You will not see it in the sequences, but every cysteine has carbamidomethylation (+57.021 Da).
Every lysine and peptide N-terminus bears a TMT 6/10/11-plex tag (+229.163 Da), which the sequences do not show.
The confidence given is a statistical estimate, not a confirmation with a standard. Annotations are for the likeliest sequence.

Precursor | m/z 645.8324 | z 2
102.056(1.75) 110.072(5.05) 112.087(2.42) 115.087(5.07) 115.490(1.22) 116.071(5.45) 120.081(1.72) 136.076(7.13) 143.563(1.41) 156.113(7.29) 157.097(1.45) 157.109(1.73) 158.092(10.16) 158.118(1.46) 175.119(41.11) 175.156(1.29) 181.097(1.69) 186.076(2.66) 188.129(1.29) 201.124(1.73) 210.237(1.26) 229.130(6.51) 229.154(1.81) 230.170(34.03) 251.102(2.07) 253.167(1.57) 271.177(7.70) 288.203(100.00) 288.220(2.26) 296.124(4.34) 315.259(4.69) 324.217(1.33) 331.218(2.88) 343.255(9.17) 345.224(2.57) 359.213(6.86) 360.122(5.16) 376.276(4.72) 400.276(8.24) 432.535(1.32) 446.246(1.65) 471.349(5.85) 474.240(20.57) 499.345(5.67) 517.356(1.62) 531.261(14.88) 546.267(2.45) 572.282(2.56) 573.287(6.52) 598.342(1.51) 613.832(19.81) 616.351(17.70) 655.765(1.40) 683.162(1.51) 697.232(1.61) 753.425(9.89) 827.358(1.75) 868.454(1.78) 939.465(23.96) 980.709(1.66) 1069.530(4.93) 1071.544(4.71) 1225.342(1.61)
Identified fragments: y1 at 175.12 | y2 at 288.20 | b1 at 359.21 | b2 at 474.24 | b3 at 531.26 | y1-H2O at 157.11 | y1-NH3 at 158.09 | y2-NH3 at 271.18 | y7-CH4SO at 753.43 | y8-CH4SO at 868.45 | b7-CH4SO at 939.47 | a1 at 331.22 | a2 at 446.25 | p-CH4SO++ at 613.83 | int(PM[+15.9949]D) at 360.12 | E immonium at 102.06 | R-NH3 immonium at 112.09 | tag ion at 230.17
Possible peptides:
1. EDGLPM[+15.9949]DLR 0.95
Modified residues: oxidation on M6
Molecular formula: C51[13C]4H92N13[15N]O19S
Calculated monoisotopic mass: 1289.6488 Da
Precursor error: +1.1 ppm
Matched intensity: 66%
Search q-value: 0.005
Source protein: Coiled-coil domain-containing protein 141 (Ccdc141, E9Q8Q6)
Protein positions: 1174-1182
Taxon: Mus musculus
Residues whose order the peaks leave open: L4-D7

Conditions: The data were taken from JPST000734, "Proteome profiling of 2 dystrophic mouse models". The specimen is from Mus musculus. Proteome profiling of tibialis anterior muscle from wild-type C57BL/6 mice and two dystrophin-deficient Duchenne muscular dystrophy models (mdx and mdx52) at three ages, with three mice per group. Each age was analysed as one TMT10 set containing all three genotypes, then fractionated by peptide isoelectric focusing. Sample conditions: strain: C57BL/6 background; material: tibialis anterior muscle; health: mixed: healthy and Duchenne muscular dystrophy models; time: 80 weeks of age; multiplexed genotypes: wild type, mdx, mdx52 (3 mice each); fraction: IEF fraction 10. Peptides were produced with trypsin as the protease. Spectra were recorded on Q Exactive using HCD fragmentation.